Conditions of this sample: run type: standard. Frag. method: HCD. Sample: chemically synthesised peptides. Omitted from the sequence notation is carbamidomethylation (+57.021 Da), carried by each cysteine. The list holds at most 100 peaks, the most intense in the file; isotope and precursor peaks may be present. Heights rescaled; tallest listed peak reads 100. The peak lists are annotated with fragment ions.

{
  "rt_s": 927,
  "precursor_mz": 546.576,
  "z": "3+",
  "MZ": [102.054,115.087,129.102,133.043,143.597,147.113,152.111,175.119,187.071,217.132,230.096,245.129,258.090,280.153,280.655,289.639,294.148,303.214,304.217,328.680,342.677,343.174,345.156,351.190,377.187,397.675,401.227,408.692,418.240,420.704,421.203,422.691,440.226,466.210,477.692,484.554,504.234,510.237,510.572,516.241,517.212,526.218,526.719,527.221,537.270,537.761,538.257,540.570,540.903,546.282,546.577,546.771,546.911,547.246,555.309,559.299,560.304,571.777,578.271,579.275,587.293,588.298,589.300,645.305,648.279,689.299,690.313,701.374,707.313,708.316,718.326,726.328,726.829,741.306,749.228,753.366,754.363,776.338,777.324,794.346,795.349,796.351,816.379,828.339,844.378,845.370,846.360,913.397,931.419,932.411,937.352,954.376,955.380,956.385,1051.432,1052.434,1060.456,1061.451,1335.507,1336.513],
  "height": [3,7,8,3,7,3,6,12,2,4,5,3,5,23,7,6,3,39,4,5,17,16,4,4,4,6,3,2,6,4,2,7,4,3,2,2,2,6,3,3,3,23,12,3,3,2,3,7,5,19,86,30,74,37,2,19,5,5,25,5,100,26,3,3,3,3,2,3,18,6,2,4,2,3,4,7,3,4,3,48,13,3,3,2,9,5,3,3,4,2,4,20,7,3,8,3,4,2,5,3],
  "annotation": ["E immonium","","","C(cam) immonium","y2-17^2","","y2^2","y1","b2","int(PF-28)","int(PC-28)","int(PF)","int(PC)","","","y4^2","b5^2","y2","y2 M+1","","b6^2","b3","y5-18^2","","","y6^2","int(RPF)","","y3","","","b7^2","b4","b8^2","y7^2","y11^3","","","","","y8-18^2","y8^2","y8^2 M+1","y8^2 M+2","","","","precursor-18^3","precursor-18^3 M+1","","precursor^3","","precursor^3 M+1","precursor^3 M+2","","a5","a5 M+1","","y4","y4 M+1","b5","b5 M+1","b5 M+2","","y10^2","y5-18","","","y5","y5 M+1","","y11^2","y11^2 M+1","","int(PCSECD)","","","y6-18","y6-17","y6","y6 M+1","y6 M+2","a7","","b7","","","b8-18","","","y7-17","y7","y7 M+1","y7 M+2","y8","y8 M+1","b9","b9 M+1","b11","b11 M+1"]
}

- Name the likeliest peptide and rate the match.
  1. GERPFPCSECDKR | very high